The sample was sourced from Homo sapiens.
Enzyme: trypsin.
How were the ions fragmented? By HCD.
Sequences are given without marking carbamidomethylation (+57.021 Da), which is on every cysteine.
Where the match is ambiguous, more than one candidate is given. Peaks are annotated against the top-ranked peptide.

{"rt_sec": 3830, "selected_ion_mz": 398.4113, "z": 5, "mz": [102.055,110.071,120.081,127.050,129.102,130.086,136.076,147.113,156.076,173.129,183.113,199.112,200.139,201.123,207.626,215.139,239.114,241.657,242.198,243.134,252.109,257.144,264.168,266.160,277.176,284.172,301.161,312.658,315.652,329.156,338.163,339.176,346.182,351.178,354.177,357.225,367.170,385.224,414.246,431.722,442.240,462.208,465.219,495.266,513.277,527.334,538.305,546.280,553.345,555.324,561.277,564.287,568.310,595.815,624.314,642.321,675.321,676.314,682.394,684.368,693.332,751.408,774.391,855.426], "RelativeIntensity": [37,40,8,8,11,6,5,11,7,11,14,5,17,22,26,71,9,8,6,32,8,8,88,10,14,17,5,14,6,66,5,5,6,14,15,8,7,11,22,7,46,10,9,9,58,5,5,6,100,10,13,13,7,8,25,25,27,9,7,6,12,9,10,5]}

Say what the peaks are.
102.055 [immonium E] | 110.071 [immonium H] | 129.102 [y1-H2O] | 130.086 [y1-NH3] | 147.113 [y1] | 156.076 [b3-H2O++] | 257.144 [y5++] | 266.160 [y2-H2O] | 284.172 [y2] | 301.161 [a3] | 312.658 [y6-H2O++] | 329.156 [b3] | 351.178 [internal VNH] | 367.170 [internal GATH] | 385.224 [y3] | 414.246 [a4] | 442.240 [b4] | 465.219 [internal NHVN] | 495.266 [y5-H2O] | 513.277 [y5] | 546.280 [y10++] | 555.324 [b5] | 624.314 [y6-H2O] | 642.321 [y6] | 684.368 [b6] | 855.426 [y8]

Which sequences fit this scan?
GDRILEVNHVNVEGATHK - very strong, 99%